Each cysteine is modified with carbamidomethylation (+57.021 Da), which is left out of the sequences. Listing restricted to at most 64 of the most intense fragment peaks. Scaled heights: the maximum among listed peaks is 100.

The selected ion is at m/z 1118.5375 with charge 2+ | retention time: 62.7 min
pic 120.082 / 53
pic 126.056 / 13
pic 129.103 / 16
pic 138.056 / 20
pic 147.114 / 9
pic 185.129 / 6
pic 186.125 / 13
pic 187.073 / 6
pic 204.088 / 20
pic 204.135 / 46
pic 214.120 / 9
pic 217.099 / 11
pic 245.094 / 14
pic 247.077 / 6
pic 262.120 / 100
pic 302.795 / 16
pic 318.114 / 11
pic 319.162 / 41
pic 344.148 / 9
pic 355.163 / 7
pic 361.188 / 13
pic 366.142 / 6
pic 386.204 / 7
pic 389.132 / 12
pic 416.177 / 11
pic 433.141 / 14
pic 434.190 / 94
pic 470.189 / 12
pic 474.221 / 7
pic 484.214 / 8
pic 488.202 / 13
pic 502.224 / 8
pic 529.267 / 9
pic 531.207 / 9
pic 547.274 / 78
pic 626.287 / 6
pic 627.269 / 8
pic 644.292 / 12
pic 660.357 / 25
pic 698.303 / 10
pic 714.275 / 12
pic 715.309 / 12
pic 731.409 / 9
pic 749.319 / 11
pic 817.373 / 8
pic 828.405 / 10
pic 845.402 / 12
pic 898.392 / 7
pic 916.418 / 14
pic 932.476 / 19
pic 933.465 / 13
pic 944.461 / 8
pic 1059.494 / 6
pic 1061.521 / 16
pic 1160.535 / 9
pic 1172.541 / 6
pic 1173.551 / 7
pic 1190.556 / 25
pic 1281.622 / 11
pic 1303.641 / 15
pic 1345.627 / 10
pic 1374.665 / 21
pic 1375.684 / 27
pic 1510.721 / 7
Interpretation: FNVGTDDIAIEESNAIIN[Deamidated]DGK
Chance of being right: 0.99
Not ruled out: -
PTMs: deamidation on N18 | Error: +2.8 ppm | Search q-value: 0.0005
Fragment annotation: imm F 120.082 | y1-H2O 129.103 | y1 147.114 | int(IA) 185.129 | y2-H2O 186.125 | y2 204.135 | int(NV) 214.120 | b2-NH3 245.094 | b2 262.120 | y3 319.162 | int(DDI) 344.148 | b3 361.188 | int(SNAI) 386.204 | int(GTDD) 389.132 | y4-H2O 416.177 | y4 434.190 | y5-H2O 529.267 | y5 547.274 | y6 660.357 | b7 749.319 | y8-NH3 828.405 | b9-NH3 916.418 | y9 932.476 | y10 1061.521 | y11-H2O 1172.541 | y11-H2O iso1 1173.551 | y11 1190.556 | y12 1303.641 | y13 1374.665

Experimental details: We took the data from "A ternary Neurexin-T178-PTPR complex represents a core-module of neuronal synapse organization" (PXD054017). Species in the dataset: Mus musculus and Rattus norvegicus. Protease for the digest: trypsin. Method used for fragmentation: HCD.